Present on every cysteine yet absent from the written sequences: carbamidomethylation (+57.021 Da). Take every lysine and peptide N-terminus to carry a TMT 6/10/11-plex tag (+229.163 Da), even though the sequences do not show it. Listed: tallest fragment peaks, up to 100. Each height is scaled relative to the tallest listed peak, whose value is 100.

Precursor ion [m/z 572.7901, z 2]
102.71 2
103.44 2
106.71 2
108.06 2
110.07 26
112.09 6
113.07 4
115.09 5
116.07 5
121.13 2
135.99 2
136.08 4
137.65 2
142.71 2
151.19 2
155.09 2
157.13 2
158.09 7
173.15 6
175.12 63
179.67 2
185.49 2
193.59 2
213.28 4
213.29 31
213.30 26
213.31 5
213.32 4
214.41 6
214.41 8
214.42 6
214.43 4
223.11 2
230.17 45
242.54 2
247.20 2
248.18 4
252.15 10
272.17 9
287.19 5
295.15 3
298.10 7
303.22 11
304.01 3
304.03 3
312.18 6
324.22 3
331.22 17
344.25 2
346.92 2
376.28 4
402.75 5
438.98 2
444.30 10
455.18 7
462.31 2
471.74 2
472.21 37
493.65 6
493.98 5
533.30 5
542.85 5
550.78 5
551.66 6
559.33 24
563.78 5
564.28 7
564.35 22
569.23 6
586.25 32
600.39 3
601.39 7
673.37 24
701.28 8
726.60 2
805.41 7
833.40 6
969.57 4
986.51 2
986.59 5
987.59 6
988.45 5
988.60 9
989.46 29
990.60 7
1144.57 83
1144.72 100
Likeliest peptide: TLN(deam)NCHR
Probability correct: 0.99
Modified residues: deamidation on N3; Chemical formula: C43[13C]4H78N15[15N]O15S; Theoretical neutral mass: 1143.5658 Da; Precursor mass error: -0.1 ppm; Bond coverage: 6 of 6; Protein match: Eosinophil cationic protein (RNASE3, P12724); Protein positions: 94-100; Organism: Homo sapiens; Stretches of unproven order: none
Ions assigned: 175.12 y1 | 312.18 y2 | 472.21 y3 | 586.25 y4 | 701.28 y5 | 331.22 b1 | 444.30 b2 | 559.33 b3 | 673.37 b4 | 833.40 b5 | 158.09 y1-NH3 | 295.15 y2-NH3 | 455.18 y3-NH3 | 569.23 y4-NH3 | 303.22 a1 | 805.41 a5 | 563.78 prec-H2O²⁺ | 564.28 prec-NH3²⁺ | 1144.57 prec | 110.07 imm. H | 112.09 imm. R-NH3 | 230.17 tag ion

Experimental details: Sample organism: Homo sapiens. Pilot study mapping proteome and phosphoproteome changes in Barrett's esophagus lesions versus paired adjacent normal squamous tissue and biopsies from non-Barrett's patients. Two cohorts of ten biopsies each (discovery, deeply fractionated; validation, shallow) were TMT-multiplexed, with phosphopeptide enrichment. Sample details: material: esophageal biopsy; multiplexed: Barrett's esophagus, paired adjacent normal and non-Barrett's control biopsies. Protein cleavage by trypsin. Analysis was carried out on Q Exactive HF-X. Where isotope peaks gave a fragment's charge, it was converted to its singly charged m/z.